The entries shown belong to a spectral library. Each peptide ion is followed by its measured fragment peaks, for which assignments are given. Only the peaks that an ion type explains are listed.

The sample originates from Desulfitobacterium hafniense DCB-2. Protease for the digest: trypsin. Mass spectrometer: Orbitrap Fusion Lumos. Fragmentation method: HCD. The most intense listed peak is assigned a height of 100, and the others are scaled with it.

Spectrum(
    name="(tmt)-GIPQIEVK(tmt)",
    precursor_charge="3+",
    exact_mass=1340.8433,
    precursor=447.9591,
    peaks=[(102.056,2,"Imm-E"),(198.126,1,"internal PQ-28"),(215.142,2,"internal IE-28"),(226.121,9,"internal PQ"),(230.173,13,"whole tag"),(243.137,2,"internal IE"),(259.200,2,"a1"),(287.195,17,"b1"),(294.185,2,"y3-17^2"),(372.286,27,"a2"),(376.281,42,"y1"),(400.281,100,"b2"),(475.351,34,"y2"),(497.335,3,"b3"),(586.384,8,"y3-18"),(597.400,12,"a4"),(604.395,22,"y3"),(625.395,36,"b4"),(710.486,2,"a5"),(717.480,6,"y4"),(738.481,2,"b5")]
)
Confidence: very strong, 99%

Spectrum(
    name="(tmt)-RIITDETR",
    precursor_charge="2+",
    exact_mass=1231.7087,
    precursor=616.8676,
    peaks=[(112.088,10,"Imm-R-17"),(158.094,22,"y1-17"),(175.120,57,"y1"),(230.172,39,"whole tag"),(258.158,7,"y2-18"),(259.142,10,"y2-17"),(276.169,100,"y2"),(386.275,18,"b1"),(387.202,6,"y3-18"),(405.213,46,"y3"),(414.765,22,"b5^2"),(479.287,6,"b6^2"),(482.334,20,"b2-17"),(595.418,13,"b3-17"),(608.354,71,"precursor-17^2"),(696.467,6,"b4-17"),(811.495,31,"b5-17"),(828.522,72,"b5"),(847.459,23,"y7"),(929.570,8,"a6"),(940.538,7,"b6-17"),(957.565,15,"b6")]
)
Confidence: strong, 85%

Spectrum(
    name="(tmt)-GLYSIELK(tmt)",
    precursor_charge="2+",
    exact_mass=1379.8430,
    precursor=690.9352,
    peaks=[(136.077,11,"Imm-Y"),(230.172,100,"whole tag"),(259.199,7,"a1"),(287.194,37,"b1"),(372.284,34,"a2"),(376.279,48,"y1"),(400.279,44,"b2"),(489.364,29,"y2"),(535.348,13,"a3"),(563.344,38,"b3"),(618.408,22,"y3"),(622.381,11,"a4"),(632.365,9,"b4-18"),(650.376,47,"b4"),(681.932,4,"precursor-18^2"),(731.490,6,"y4"),(735.466,16,"a5"),(745.451,7,"b5-18"),(763.461,28,"b5"),(818.524,33,"y5"),(864.508,8,"a6"),(892.504,63,"b6"),(977.596,6,"a7"),(981.589,24,"y6"),(1005.587,16,"b7"),(1094.675,5,"y7")]
)
Confidence: very strong, 99%

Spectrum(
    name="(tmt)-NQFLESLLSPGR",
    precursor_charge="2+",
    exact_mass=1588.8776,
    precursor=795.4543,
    peaks=[(120.082,19,"Imm-F"),(175.120,24,"y1"),(230.172,100,"whole tag"),(312.169,66,"y3-17"),(316.220,22,"a1"),(329.196,29,"y3"),(344.217,46,"b1"),(444.282,27,"a2"),(472.276,41,"b2"),(619.348,39,"b3"),(729.432,33,"y7"),(732.432,23,"b4"),(861.475,26,"b5"),(948.510,25,"b6"),(1229.672,21,"y11-17")]
)
Confidence: very strong, 99%

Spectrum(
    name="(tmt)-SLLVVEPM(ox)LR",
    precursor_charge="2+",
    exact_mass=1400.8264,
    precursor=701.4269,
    peaks=[(158.094,3,"y1-17"),(175.120,22,"y1"),(230.172,47,"whole tag"),(271.179,6,"y2-17"),(288.205,8,"y2"),(317.205,20,"b1"),(402.295,11,"a2"),(430.290,24,"b2"),(468.297,40,"y4-64"),(515.380,5,"a3"),(543.375,40,"b3"),(597.342,5,"y5-64"),(614.450,6,"a4"),(642.444,41,"b4"),(669.427,100,"precursor-64^2"),(696.409,8,"y6-64"),(713.518,6,"a5"),(741.513,26,"b5"),(795.478,9,"y7-64"),(842.560,4,"a6"),(870.556,37,"b6"),(908.563,16,"y8-64"),(1021.648,9,"y9-64"),(1050.646,5,"b8-64")]
)
Confidence: very strong, 99%

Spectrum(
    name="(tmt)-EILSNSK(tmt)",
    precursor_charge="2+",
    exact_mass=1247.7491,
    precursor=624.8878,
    peaks=[(230.172,100,"whole tag"),(331.221,37,"a1"),(359.216,83,"b1"),(376.280,20,"y1"),(444.307,19,"a2"),(463.312,15,"y2"),(472.302,43,"b2"),(557.392,5,"a3"),(560.331,3,"y3-17"),(577.357,13,"y3"),(585.387,26,"b3"),(615.882,3,"precursor-18^2"),(616.376,3,"precursor-17^2"),(644.425,3,"a4"),(646.379,2,"y4-18"),(654.409,4,"b4-18"),(664.389,31,"y4"),(672.420,14,"b4"),(758.468,4,"a5"),(768.452,3,"b5-18"),(777.474,23,"y5"),(786.464,10,"b5"),(845.502,3,"a6"),(873.497,7,"b6"),(890.559,14,"y6")]
)
Confidence: very strong, 99%